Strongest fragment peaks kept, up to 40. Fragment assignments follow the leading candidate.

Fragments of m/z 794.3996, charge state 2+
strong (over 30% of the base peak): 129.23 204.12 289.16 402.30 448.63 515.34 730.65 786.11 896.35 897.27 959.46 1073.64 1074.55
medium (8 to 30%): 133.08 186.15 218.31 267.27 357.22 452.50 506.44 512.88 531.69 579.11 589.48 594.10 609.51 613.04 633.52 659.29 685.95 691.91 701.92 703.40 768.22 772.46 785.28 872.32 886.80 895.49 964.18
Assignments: 959.46 -> y8, 1073.64 -> y9 +N, 594.10 -> y10^2 +I, 701.92 -> y12^2 +CI, 186.15 -> b2 +GQ, 289.16 -> b3 +C, 402.30 -> b4 +I, 129.23 -> y1-18, 515.34 -> y4 or b5, 785.28 -> p-18^2, 1074.55 -> y9 13C
Likeliest peptide: GQCIINSNKDDRPK, confident, 99%
PTMs: none
Formula: C64H110N22O23S
Calculated monoisotopic mass: 1586.7835 Da
Error: +0.7 ppm
Share of listed intensity explained: 36%
Bonds covered: 5 of 13
From protein: Afamin (AFM, P43652)
Protein positions: 311-324
Neutral mass: 1586.785 Da
Stretches of unproven order: G1-Q2, S7-K14

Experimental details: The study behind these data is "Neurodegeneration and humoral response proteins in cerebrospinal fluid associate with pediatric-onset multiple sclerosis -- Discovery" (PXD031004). The sample originates from Homo sapiens. Sample conditions: material: cerebrospinal fluid; time: first demyelinating attack. For digestion, trypsin was used. Data acquired on Orbitrap Fusion. Fragment m/z values are accurate only to about 0.5.